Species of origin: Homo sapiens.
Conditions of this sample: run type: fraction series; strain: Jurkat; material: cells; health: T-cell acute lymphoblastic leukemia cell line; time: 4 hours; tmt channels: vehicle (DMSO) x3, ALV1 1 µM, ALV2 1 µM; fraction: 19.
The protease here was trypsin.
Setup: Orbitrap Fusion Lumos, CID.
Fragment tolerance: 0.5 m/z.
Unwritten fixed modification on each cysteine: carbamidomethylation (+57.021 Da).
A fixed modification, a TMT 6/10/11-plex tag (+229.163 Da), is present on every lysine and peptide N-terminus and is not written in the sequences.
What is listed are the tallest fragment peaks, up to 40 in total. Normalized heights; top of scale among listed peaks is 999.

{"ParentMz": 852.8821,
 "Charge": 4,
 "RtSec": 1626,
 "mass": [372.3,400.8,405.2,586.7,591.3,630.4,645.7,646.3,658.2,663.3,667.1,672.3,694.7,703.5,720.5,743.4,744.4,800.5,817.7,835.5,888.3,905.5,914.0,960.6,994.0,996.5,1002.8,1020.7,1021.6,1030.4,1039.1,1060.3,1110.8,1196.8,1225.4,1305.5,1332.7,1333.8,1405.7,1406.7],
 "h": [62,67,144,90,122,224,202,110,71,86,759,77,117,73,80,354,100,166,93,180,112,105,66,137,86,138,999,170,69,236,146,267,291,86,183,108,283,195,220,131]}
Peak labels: 405.2: y3 | 591.3: y5 | 720.5: y6 | 905.5: y8 | 1332.7: y12 | 667.1: y12(2+) | 1002.8: y19(2+) | 1060.3: y20(2+) | 1110.8: y21(2+) | 1196.8: y23(2+) | 1225.4: y24(2+) | 1305.5: y25(2+) | 630.4: b4 | 743.4: b5 | 372.3: b5(2+) | 800.5: b6 | 400.8: b6(2+) | 960.6: b7 | 1405.7: b12 | 888.3: b16(2+) | 1039.1: b19(2+) | 835.5: b15-18(2+) | 744.4: b5 isotope | 1406.7: b12 isotope
Sequence: TQGNIGCGGDTDPGQSSSQPSQDGQESVTER - almost certain
Calculated monoisotopic mass: 3407.4971 Da
Backbone bonds with an ion: 14 of 30
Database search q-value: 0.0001
Protein match: Mediator of RNA polymerase II transcription subunit 13-like (MED13L, Q71F56)
Protein positions: 1626-1656
Observed mass: 3407.499 Da